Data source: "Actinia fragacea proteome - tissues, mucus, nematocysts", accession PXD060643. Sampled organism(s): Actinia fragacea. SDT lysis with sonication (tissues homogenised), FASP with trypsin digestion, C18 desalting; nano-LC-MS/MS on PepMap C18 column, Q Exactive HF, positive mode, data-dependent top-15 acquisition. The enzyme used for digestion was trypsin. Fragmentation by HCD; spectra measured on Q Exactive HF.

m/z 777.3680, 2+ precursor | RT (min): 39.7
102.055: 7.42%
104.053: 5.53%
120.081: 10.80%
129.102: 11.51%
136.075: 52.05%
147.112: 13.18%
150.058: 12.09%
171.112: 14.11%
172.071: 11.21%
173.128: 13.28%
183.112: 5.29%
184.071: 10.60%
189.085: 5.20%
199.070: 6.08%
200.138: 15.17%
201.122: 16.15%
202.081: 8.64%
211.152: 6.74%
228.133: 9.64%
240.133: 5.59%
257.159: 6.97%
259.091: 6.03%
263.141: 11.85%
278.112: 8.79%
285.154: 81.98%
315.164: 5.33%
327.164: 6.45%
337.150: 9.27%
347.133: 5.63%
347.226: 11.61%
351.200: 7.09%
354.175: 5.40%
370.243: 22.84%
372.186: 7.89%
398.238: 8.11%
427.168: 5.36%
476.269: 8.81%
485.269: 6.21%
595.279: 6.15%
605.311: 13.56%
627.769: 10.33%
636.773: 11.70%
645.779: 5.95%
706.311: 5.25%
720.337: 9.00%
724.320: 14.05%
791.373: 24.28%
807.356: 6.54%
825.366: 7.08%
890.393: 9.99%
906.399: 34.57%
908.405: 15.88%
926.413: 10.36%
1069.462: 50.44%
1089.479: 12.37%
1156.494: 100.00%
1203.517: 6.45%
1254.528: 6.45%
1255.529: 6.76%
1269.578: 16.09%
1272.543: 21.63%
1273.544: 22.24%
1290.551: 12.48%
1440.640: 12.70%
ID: IGNLSYDADEESLK [99%]
PTMs: none
Formula: C66H104N16O27
Bonds covered: 12 of 13
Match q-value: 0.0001
Protein: Serine/arginine-rich splicing factor 2 (LOC116296548, A0A6P8I620)
Protein positions: 419-432
Order not fixed by the main ion series: S12-L13
Labelled peaks:
m/z 102.055: immonium E
m/z 129.102: y1-H2O
m/z 136.075: immonium Y
m/z 147.112: y1
m/z 171.112: b2
m/z 172.071: int(GN)
m/z 173.128: int(LS-CO)
m/z 183.112: int(LS-H2O)
m/z 200.138: int(NL-CO)
m/z 201.122: int(LS)
m/z 228.133: int(NL)
m/z 257.159: a3
m/z 259.091: int(EE)
m/z 285.154: b3
m/z 315.164: int(NLS)
m/z 347.226: y3
m/z 370.243: a4
m/z 372.186: int(GNLS)
m/z 398.238: b4
m/z 476.269: y4
m/z 485.269: b5
m/z 605.311: y5
m/z 720.337: y6
m/z 791.373: y7
m/z 906.399: y8
m/z 1069.462: y9
m/z 1156.494: y10
m/z 1269.578: y11
m/z 1440.640: y13